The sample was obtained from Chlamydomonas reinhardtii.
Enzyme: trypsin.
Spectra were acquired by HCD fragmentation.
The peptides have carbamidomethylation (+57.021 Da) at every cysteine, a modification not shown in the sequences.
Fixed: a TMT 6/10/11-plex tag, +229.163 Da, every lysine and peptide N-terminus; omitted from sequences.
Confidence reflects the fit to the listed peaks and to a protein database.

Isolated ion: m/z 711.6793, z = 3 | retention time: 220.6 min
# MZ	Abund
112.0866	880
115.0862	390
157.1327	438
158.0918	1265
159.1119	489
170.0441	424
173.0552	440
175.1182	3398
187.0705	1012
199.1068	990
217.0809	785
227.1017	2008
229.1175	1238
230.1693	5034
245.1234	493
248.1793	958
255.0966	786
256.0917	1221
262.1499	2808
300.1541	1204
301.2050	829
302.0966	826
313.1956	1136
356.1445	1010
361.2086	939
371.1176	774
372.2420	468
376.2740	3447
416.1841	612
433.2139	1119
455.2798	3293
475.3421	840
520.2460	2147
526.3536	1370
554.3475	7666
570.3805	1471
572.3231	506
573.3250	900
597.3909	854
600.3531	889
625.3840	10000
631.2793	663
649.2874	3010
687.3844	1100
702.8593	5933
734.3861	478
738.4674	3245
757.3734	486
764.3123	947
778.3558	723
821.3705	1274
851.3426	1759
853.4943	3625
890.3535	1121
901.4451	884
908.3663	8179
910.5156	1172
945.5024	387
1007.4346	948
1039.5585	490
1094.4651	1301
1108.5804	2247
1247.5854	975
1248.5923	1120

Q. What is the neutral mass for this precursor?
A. 2132.016 Da, obtained as 3 × (m/z − 1.00728).

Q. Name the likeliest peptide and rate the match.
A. GPAVALDGESVGSDESGSGGR [99%]

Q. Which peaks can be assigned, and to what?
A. immonium R-NH3 112.0866; y1-NH3 158.0918; int. DG 173.0552; y1 175.1182; int. GE 187.0705; int. ES 217.0809; int. LD 229.1175; intact tag 230.1693; int. ALD 300.1541; int. DGE 302.0966; y5-NH3 416.1841; y5 433.2139; b3 455.2798; y6 520.2460; a4 526.3536; b4 554.3475; a5 597.3909; b5 625.3840; y7-H2O 631.2793; y7 649.2874; b6 738.4674; y8 764.3123; y9 851.3426; b7 853.4943; y10-H2O 890.3535; y10 908.3663; b8 910.5156; y11 1007.4346; b9 1039.5585; y12 1094.4651; b10-H2O 1108.5804

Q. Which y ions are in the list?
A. y1, y5, y6, y7, y8, y9, y10, y11 and y12.

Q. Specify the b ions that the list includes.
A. b3, b4, b5, b6, b7, b8 and b9.